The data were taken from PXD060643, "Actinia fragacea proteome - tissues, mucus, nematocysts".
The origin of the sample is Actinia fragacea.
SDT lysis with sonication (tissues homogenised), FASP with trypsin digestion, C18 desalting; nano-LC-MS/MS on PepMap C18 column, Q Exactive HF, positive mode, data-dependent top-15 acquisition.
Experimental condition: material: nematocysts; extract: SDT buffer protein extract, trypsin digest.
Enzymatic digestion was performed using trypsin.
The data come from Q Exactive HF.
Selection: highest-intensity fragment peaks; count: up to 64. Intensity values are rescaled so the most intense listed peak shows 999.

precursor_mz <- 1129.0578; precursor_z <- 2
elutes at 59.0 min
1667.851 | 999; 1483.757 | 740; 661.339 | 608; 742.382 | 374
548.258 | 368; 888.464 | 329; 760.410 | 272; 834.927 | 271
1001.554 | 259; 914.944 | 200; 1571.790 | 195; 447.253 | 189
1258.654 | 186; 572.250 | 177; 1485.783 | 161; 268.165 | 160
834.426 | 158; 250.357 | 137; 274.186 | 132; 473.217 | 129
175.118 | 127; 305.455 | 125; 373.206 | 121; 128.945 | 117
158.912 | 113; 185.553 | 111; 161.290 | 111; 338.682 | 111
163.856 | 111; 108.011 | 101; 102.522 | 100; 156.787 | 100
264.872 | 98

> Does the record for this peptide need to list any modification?
Yes, the peptide bears carbamidomethylation on C6 and carbamidomethylation on C18.

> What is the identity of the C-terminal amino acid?
Arginine, i.e. R.

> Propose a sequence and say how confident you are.
ATLSGC(+57.02)PSPQEQLQVLNC(+57.02)VR
Estimated confidence: confident

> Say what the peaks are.
175.118 = y1; 274.186 = y2; 548.258 = y4; 661.339 = y5; 760.410 = y6; 888.464 = y7; 1001.554 = y8; 1258.654 = y10; 1483.757 = y12; 742.382 = y12 2+; 1667.851 = y14; 834.426 = y14 2+; 373.206 = b4; 268.165 = b3-H2O; 572.250 = b6-H2O; 834.927 = y14 2+ isotope

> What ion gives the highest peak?
The identity of the m/z 1667.851 peak is y14: the last 14 residues (PSPQEQLQVLNCVR), charge 1+.

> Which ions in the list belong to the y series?
y1, y2, y4, y5, y6, y7, y8, y10, y12 and y14.

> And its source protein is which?
Protein HID1-like (LOC116308631, A0A6P8J5J1, Actinia tenebrosa), residues 80 to 99.

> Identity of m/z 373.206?
Identity of m/z 373.206: b4 - the first 4 residues (ATLS), charge 1+.